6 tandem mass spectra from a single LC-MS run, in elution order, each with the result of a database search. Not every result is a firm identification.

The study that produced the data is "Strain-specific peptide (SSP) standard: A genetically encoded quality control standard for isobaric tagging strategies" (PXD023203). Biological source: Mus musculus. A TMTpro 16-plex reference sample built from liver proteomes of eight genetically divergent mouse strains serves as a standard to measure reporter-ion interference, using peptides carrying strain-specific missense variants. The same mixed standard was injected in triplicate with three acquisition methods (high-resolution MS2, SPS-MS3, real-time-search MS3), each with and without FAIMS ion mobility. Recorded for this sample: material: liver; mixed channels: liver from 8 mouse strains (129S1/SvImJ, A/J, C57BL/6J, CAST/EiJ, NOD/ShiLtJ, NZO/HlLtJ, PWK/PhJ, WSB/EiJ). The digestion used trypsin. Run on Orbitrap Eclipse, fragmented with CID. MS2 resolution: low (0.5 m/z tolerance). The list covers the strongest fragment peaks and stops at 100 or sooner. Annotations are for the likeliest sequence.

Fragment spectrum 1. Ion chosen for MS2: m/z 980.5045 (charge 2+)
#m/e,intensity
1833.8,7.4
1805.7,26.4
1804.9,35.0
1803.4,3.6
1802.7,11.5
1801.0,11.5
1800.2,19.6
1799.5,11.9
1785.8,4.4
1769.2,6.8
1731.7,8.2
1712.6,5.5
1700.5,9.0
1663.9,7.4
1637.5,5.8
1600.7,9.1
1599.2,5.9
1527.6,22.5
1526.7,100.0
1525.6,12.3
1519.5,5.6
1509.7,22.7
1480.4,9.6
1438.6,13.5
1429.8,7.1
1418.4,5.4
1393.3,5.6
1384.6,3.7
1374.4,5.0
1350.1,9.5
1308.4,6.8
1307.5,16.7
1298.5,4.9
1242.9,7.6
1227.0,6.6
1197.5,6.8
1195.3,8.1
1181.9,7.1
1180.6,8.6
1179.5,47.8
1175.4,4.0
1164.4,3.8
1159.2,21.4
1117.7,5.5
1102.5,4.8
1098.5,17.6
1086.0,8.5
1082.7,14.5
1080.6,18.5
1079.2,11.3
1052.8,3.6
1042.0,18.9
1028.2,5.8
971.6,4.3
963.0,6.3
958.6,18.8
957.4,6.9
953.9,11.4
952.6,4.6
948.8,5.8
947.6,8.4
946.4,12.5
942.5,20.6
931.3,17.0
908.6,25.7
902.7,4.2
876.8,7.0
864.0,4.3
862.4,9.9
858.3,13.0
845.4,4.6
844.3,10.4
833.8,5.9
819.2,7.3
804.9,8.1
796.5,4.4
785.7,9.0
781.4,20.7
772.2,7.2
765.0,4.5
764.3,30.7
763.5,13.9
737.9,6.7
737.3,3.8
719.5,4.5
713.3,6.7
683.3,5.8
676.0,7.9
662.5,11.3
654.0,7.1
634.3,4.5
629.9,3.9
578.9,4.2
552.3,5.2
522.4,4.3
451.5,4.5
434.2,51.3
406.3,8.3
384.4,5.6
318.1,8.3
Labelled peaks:
ion	m/z
y2	522.4
y4	781.4
y7	1098.5
y8	1197.5
y10	1429.8
y11	1526.7
y11++	764.3
b1	434.2
b3	662.5
b5	862.4
b8	1179.5
b9	1307.5
b10	1438.6
b11	1509.7
b5-H2O	844.3
a1	406.3
a3	634.3
b4 or y4-H2O	763.5
p-H2O++	971.6
b9 isotope	1308.4
y11 isotope	1527.6
Possible sequences:
1. (tmtpro)-EPMTVSS(fo)DQMAK(tmtpro) 0.75
2. (tmtpro)-EPMTVS(fo)SDQMAK(tmtpro) 0.15
Organism: Mus musculus

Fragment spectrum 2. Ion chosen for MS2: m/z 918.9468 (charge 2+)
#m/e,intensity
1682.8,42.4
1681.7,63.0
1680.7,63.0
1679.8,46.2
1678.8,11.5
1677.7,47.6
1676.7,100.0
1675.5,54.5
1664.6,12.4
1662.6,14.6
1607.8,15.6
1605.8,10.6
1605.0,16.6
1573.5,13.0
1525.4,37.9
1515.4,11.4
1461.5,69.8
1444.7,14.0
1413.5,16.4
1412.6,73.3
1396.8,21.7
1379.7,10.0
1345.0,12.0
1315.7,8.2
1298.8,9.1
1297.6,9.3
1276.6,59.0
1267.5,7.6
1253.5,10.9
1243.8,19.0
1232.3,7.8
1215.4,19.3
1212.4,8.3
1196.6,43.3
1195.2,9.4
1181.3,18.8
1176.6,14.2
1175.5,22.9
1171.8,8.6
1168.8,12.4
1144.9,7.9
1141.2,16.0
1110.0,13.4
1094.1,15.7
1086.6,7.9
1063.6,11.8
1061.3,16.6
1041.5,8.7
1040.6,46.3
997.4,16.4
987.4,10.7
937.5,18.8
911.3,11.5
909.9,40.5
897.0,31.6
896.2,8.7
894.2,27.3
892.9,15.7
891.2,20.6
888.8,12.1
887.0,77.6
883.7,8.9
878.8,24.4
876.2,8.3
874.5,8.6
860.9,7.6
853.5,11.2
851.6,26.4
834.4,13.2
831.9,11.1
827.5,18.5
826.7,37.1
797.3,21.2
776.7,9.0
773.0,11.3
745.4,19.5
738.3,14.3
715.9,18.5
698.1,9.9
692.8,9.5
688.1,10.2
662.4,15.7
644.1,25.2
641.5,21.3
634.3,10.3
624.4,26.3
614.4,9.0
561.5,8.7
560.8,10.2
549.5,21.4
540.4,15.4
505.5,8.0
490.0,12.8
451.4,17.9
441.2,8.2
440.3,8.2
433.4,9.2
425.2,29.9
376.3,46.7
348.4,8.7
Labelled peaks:
ion	m/z
y3	425.2
y7	797.3
y8	911.3
y10	1175.5
y11	1276.6
y13	1461.5
b1	376.3
b2	433.4
b4	662.4
b7	1040.6
b9	1196.6
b11	1412.6
b5-H2O	745.4
a4	634.3
p-H2O++	909.9
b7 isotope	1041.5
y10 isotope	1176.6
b11 isotope	1413.5
Possible sequences:
1. (tmtpro)-AGQTTYNGVTDCFR 0.99
Organism: Mus musculus

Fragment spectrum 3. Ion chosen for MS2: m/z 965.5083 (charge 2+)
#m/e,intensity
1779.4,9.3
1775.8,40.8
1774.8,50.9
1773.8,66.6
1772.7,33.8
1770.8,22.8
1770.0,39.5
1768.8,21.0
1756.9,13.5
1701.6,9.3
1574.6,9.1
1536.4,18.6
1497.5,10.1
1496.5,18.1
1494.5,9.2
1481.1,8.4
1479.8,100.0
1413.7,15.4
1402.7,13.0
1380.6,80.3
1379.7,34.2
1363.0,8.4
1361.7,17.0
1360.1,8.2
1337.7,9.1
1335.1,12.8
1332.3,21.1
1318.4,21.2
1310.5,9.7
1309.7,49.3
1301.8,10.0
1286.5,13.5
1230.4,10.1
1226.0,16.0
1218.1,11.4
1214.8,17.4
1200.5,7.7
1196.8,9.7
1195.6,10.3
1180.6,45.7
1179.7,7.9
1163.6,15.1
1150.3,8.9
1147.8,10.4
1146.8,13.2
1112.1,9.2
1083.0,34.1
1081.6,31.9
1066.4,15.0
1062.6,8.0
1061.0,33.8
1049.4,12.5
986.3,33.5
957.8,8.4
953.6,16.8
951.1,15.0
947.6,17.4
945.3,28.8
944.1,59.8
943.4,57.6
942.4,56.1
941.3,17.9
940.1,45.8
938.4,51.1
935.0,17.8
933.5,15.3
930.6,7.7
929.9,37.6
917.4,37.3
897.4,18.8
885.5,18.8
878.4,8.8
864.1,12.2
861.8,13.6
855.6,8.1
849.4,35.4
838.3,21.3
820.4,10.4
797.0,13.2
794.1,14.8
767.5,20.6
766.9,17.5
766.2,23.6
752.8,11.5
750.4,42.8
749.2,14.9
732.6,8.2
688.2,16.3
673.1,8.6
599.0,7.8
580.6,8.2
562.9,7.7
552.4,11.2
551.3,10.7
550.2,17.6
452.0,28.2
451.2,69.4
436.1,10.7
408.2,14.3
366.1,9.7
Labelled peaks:
ion	m/z
y1	451.2
y2	550.2
y4	750.4
y5	849.4
y8	1163.6
y10	1379.7
b1	436.1
b4	767.5
b5	838.3
b7	1081.6
b8	1180.6
b9	1309.7
b10	1380.6
b11	1479.8
y10-H2O	1361.7
b4-H2O	749.2
b5-H2O	820.4
a1	408.2
y1 isotope	452.0
Possible sequences:
1. (tmtpro)-MDS(fo)TANEVEAVK(tmtpro) 0.50
2. (tmtpro)-MDST(fo)ANEVEAVK(tmtpro) 0.40
Organism: Mus musculus

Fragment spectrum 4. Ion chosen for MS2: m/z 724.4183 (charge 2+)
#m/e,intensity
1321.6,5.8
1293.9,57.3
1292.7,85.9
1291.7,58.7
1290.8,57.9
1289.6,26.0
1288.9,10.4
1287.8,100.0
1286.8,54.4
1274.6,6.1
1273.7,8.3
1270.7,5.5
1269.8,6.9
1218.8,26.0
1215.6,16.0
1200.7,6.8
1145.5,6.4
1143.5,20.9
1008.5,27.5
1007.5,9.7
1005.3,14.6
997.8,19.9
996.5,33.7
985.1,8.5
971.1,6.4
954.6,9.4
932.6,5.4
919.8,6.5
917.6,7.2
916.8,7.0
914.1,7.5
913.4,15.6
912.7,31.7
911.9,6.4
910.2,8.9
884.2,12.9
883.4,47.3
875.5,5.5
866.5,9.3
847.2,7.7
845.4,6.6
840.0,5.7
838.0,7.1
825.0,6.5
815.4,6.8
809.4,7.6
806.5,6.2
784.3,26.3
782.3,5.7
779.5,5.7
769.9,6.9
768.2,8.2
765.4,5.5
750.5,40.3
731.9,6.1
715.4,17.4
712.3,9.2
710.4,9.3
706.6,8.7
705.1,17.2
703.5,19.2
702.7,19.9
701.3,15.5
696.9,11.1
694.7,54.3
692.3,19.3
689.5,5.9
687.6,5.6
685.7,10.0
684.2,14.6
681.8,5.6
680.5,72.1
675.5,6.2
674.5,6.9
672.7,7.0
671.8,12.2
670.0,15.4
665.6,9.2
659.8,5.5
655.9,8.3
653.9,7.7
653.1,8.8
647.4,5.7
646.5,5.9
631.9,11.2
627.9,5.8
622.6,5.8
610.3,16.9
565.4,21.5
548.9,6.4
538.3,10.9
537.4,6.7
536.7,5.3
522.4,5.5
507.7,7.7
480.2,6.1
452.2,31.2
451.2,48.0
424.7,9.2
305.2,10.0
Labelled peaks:
ion	m/z
y1	451.2
y2	538.3
y4	768.2
y5	883.4
y6	996.5
b2	565.4
b3	680.5
b4	809.4
y5-NH3	866.5
a2	537.4
p-H2O++	715.4
Possible sequences:
1. (tmtpro)-FIDT(fo)TSK(tmtpro) 0.80
2. (tmtpro)-FIDTT(fo)SK(tmtpro) 0.10

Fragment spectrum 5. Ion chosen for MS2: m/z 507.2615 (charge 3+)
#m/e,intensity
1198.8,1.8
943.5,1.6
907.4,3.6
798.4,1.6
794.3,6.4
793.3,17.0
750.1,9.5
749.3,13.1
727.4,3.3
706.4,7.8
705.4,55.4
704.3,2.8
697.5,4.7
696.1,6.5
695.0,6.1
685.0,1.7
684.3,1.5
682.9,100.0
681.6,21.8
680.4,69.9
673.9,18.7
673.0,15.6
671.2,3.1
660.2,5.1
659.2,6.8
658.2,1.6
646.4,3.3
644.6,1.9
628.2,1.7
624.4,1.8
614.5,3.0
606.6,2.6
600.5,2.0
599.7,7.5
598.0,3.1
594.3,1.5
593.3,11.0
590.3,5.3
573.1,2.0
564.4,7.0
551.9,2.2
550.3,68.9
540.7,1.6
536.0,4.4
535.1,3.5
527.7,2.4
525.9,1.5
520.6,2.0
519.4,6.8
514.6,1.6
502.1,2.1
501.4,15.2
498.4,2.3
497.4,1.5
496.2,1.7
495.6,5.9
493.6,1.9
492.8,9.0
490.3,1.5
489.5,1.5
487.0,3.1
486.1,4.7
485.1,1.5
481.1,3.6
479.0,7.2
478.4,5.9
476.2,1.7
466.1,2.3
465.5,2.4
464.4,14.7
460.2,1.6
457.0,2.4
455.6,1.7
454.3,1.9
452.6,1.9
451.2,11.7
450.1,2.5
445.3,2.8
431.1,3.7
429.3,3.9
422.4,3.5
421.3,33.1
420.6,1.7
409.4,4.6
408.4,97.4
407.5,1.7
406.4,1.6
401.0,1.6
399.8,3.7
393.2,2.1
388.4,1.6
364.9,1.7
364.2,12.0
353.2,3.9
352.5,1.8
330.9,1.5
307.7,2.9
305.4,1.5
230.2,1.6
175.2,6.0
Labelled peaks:
ion	m/z
y1	175.2
y3	421.3
y5	593.3
y7	793.3
b2	519.4
b3	590.3
b4	727.4
b4++	364.2
b5++	399.8
b6++	464.4
b8++	550.3
y6-NH3	705.4
y3 isotope	422.4
b2 isotope	520.6
y5 isotope	594.3
y6-NH3 isotope	706.4
y7 isotope	794.3
Possible sequences:
1. (tmtpro)-TLADAEGDVFR with a sodium ion in place of a proton (+21.982 Da) (unlocalised) 0.90
Organism: Mus musculus

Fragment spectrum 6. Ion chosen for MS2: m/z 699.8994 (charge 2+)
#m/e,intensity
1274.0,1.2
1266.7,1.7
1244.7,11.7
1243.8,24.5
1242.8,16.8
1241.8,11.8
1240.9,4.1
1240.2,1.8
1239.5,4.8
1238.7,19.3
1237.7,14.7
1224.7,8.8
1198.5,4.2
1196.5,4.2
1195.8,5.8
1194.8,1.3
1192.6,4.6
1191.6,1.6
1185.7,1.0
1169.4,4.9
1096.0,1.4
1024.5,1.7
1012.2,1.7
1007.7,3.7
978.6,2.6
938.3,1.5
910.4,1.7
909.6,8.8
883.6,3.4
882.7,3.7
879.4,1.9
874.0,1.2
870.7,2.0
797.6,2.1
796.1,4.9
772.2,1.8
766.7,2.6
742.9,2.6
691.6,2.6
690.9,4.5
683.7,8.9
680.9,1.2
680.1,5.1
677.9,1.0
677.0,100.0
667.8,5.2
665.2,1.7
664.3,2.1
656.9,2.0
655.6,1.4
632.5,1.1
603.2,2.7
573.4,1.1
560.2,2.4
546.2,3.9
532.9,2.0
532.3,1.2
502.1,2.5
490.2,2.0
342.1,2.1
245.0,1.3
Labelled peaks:
ion	m/z
y4	490.2
y5	603.2
b3	683.7
b5	909.6
b8	1224.7
b2-H2O	502.1
p-H2O++	690.9
b5 isotope	910.4
Possible sequences:
1. (tmtpro)-SQYILS(fo)ISR 0.30
2. (tmtpro)-SQYILSIS(fo)R 0.05
3. something else 0.65